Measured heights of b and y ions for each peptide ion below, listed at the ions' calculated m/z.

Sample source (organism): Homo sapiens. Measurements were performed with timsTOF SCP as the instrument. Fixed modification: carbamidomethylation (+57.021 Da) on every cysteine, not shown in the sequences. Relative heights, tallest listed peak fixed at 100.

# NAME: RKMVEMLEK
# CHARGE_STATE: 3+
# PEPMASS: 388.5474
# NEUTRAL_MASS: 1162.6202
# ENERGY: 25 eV
276.155 65 (y_2) / 374.699 6 (y_6++) / 388.201 100 (b_6++)
389.239 59 (y_3) / 416.244 50 (b_3) / 520.280 70 (y_4)
644.355 59 (b_5) / 649.323 18 (y_5) / 748.391 59 (y_6)
775.395 50 (b_6)

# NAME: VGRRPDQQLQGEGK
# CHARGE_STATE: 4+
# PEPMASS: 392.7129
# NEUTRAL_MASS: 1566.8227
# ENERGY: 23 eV
313.198 39 (b_3) / 333.177 44 (y_3) / 341.193 84 (b_6++)
390.198 48 (y_4) / 405.222 59 (b_7++) / 469.252 100 (b_8++)
525.794 55 (b_9++) / 809.438 26 (b_7) / 937.496 40 (b_8)

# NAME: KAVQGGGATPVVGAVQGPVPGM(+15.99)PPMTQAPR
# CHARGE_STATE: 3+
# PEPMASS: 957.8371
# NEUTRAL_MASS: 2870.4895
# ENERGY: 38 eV
343.209 44 (y_3) / 449.234 88 (y_8++) / 483.772 78 (b_11++)
522.752 72 (y_9++) / 561.817 57 (b_13++) / 572.315 57 (y_5)
597.336 66 (b_14++) / 599.789 72 (y_11++) / 646.870 43 (b_15++)
697.850 71 (y_13++) / 710.899 55 (b_16++) / 726.360 100 (y_14++)
739.410 73 (b_17++) / 770.416 30 (b_9) / 800.408 20 (y_7)
837.470 26 (b_19++) / 897.461 17 (y_8) / 988.025 37 (b_22++)
1065.605 23 (b_12) / 1193.664 22 (b_14) / 1198.571 23 (y_11)
1292.732 47 (b_15)

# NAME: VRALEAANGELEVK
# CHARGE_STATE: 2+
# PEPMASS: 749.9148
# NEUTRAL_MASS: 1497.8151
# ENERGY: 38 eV
246.181 100 (y_2) / 375.224 57 (y_3) / 488.308 64 (y_4)
569.341 29 (b_5) / 640.378 60 (b_6) / 674.372 42 (y_6)
788.415 52 (y_7) / 930.489 7 (y_9) / 1011.522 34 (b_10)
1124.606 41 (b_11) / 1253.648 27 (b_12)

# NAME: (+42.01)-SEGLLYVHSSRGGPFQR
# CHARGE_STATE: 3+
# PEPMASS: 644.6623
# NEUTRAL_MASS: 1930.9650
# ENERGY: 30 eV
316.114 39 (b_3) / 496.257 51 (y_9++) / 558.272 53 (b_10++)
695.852 86 (y_12++) / 752.394 67 (y_13++) / 808.936 62 (y_14++)
815.405 100 (b_15++) / 1115.537 16 (b_10)

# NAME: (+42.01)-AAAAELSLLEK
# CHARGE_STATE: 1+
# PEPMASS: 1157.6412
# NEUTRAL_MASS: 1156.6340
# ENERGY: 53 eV
327.166 51 (b_4) / 456.209 59 (b_5) / 502.324 76 (y_4)
569.293 86 (b_6) / 656.325 61 (b_7) / 702.440 100 (y_6)
769.409 46 (b_8) / 882.493 48 (b_9)

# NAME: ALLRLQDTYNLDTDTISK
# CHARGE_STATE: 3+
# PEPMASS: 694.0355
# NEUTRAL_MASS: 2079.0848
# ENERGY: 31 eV
405.745 100 (b_7++) / 448.277 45 (y_4) / 563.304 39 (y_5)
664.351 28 (y_6) / 779.378 31 (y_7) / 810.483 7 (b_7)
867.439 44 (b_15++) / 892.462 45 (y_8) / 911.531 52 (b_8)
1006.505 19 (y_9)